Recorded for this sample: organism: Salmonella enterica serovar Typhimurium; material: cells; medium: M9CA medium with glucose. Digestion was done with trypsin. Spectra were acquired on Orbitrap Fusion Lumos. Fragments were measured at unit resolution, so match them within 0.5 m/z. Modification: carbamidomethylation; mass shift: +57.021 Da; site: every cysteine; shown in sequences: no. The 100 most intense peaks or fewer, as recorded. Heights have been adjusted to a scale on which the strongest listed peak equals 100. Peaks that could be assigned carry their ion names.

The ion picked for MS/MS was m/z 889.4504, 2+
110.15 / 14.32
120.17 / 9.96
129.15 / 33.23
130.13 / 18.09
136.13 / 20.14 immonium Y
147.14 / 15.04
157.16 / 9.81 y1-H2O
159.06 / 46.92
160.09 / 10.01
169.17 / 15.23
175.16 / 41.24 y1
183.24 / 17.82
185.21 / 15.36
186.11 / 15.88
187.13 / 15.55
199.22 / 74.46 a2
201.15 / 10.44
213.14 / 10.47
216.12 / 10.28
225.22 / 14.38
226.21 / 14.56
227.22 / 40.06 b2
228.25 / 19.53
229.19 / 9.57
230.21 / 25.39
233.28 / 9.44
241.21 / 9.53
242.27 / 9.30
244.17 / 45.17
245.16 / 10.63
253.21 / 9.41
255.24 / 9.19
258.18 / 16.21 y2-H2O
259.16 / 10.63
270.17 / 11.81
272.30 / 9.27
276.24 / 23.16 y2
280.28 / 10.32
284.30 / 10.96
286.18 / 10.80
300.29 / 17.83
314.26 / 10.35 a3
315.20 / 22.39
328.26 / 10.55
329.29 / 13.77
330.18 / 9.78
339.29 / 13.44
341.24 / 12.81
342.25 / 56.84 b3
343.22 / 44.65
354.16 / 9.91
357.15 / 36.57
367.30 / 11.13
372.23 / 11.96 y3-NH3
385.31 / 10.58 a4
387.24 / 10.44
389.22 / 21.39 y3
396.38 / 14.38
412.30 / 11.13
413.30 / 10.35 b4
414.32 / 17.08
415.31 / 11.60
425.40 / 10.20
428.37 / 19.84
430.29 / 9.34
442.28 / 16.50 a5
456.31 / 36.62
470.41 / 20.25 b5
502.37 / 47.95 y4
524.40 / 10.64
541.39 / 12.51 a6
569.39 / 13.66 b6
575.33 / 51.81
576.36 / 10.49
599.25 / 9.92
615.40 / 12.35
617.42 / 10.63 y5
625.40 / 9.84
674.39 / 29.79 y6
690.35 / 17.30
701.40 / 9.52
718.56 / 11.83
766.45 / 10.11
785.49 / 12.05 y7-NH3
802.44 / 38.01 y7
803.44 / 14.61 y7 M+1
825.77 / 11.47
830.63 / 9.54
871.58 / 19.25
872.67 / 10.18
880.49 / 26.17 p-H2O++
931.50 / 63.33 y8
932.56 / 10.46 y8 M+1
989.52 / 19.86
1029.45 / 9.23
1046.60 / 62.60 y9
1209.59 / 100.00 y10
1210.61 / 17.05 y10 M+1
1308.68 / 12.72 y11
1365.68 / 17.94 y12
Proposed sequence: ILDAGVYDEQGDLITR
Confidence: confident, 99%
Mods: none | Calculated mass: 1776.8894 Da | Error: -1.8 ppm | Bond coverage: 14 of 15 | Order taken from the database: none